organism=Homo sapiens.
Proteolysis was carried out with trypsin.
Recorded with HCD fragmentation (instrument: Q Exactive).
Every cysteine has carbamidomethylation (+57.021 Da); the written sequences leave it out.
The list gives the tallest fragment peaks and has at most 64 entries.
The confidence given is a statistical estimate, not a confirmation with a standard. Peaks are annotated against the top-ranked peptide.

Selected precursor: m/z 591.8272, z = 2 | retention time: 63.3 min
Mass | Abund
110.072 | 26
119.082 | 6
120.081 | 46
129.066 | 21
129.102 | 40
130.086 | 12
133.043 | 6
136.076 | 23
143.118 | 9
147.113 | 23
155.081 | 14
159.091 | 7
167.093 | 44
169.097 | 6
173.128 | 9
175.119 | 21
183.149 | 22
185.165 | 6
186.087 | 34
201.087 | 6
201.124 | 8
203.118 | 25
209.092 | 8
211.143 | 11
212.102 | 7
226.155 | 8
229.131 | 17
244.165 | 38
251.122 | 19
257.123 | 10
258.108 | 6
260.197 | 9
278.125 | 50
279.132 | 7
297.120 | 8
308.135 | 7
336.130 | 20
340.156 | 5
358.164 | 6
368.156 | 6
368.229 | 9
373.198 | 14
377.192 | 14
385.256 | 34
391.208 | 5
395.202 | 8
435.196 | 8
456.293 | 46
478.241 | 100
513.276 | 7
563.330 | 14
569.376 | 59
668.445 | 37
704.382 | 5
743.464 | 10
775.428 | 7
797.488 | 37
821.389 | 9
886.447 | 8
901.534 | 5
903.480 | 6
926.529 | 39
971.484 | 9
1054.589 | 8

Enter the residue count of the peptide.
It contains 12 residues.

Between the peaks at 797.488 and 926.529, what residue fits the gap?
They sit 129.041 apart, and that matches glutamate (E) (residue mass 129.043).

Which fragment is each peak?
{"y5": 569.376, "y4": 456.293, "y8": 926.529, "y6": 668.445, "y7": 797.488, "b3": 186.087, "y3": 385.256, "y1": 175.119, "b2": 129.066, "a4": 229.131, "b4": 257.123, "y3-NH3": 368.229, "y10": 1054.589, "int. GAE": 258.108, "b5-H2O": 368.156}

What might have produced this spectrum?
GAGAEEVLAPLR, 99%

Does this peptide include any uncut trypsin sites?
Zero.